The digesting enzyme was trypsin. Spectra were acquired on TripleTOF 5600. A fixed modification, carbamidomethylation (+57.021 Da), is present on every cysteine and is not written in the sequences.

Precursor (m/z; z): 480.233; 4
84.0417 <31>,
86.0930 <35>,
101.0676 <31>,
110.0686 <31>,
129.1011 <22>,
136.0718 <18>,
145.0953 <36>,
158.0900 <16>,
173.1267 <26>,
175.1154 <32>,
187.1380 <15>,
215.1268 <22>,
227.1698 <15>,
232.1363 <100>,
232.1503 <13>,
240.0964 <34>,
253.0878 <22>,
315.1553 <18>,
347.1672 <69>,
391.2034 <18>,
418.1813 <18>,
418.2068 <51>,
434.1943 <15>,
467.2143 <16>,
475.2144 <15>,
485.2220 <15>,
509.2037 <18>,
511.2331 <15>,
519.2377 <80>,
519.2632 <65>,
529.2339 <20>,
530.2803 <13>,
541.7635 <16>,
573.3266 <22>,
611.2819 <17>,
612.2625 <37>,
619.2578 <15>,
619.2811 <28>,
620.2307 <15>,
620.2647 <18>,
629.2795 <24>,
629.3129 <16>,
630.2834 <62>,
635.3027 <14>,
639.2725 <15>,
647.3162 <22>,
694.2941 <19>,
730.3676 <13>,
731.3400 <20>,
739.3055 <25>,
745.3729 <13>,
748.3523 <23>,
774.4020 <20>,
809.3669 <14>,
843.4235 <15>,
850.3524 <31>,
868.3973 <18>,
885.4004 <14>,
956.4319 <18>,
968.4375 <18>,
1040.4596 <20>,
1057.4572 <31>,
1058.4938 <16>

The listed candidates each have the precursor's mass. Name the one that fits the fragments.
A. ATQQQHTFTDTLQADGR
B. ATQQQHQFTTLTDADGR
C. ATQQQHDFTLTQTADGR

Option C. Matched fragment ions of the b and y series: 4 for A, 4 for B and 9 for C.

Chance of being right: 90%
Peak labels: 232.1363 [y2]; 347.1672 [y3]; 418.2068 [y4]; 647.3162 [y6]; 748.3523 [y7]; 809.3669 [b7]; 956.4319 [b8]; 1057.4572 [b9]; 529.2339 [b9 2+]; 158.0900 [y1-NH3]; 630.2834 [y6-NH3]; 315.1553 [y6-H2O 2+]; 731.3400 [y7-NH3]; 843.4235 [y8-H2O]; 1040.4596 [b9-NH3]; 145.0953 [a2]; 110.0686 [immonium H]